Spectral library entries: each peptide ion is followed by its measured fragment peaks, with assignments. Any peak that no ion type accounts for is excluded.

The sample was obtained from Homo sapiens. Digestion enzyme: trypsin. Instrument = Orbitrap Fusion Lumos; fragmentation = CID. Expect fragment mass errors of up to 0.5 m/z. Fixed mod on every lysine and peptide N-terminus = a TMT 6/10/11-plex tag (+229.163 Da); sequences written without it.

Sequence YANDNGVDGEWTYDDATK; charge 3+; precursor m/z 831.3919
376.11, 4188 (y1+)
377.05, 768 (y1+ M+1)
477.11, 5046 (y2+)
478.12, 1367 (y2+ M+1)
548.16, 2090 (y3+)
549.20, 834 (y3+ M+1)
614.53, 887 (y8++)
632.74, 1940 (b10++)
645.13, 769 (y4-H2O+)
663.28, 1881 (y4+)
725.93, 2781 (b11++)
760.20, 1447 (y5-H2O+)
776.29, 3075 (b12++)
778.23, 3369 (y5+)
779.30, 1978 (y5+ M+1)
858.07, 1524 (b13++)
923.29, 1353 (y6-H2O+)
941.30, 2380 (y6+)
942.37, 1676 (y6+ M+1)
963.21, 2733 (b7+)
972.96, 1079 (b15++)
1008.48, 4510 (b16++)
1042.27, 1892 (y7+)
1059.42, 10000 (b17++)
1078.24, 969 (b8+)
1228.37, 839 (y8+)
1264.36, 3352 (b10+)
1450.60, 1222 (b11+)
Estimated probability: 0.99

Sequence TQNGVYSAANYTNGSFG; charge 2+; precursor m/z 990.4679
582.10, 4586 (y6+)
729.34, 8951 (b5+)
730.36, 1604 (b5+ M+1)
745.22, 2818 (y7+)
859.17, 4922 (y8+)
892.32, 9771 (b6+)
893.32, 1398 (b6+ M+1)
930.24, 6233 (y9+)
931.14, 1262 (y9+ M+1)
979.38, 3200 (b7+)
981.43, 1872 (precursor-H2O++)
1050.37, 6824 (b8+)
1051.39, 3693 (b8+ M+1)
1088.27, 3741 (y11+)
1089.40, 1649 (y11+ M+1)
1121.40, 10000 (b9+)
1122.42, 2947 (b9+ M+1)
1235.47, 6097 (b10+)
1236.37, 2393 (b10+ M+1)
1251.26, 4775 (y12+)
1398.60, 9838 (b11+)
1399.53, 4291 (b11+ M+1)
1499.66, 4424 (b12+)
1613.64, 1833 (b13+)
Estimated probability: 0.99